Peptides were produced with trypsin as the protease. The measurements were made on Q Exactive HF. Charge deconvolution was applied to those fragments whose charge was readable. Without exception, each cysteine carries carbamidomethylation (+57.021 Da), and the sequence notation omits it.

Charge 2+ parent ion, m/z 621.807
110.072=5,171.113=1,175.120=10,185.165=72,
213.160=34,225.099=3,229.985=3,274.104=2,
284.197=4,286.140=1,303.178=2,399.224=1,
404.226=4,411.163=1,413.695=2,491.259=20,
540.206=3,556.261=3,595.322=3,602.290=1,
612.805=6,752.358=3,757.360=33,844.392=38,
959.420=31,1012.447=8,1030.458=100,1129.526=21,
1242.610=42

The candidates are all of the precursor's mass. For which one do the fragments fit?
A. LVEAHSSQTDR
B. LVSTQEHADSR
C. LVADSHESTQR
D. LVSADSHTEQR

LVADSHESTQR, listed as C.

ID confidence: confident, 99%
Fragment ions: {"175.12": "y1", "303.18": "y2", "404.23": "y3", "491.26": "y4", "757.36": "y6", "844.39": "y7", "959.42": "y8", "1030.46": "y9", "1129.53": "y10", "213.16": "b2", "284.20": "b3", "399.22": "b4", "752.36": "b7", "602.29": "y5-H2O", "413.70": "y7-H2O^2+", "1012.45": "y9-H2O", "556.26": "y10-H2O^2+", "185.17": "a2", "612.81": "precursor-H2O^2+", "1242.61": "precursor", "171.11": "internal-VA", "225.10": "internal-SH", "274.10": "internal-ADS", "286.14": "internal-VAD", "411.16": "internal-ADSH", "110.07": "imm H"}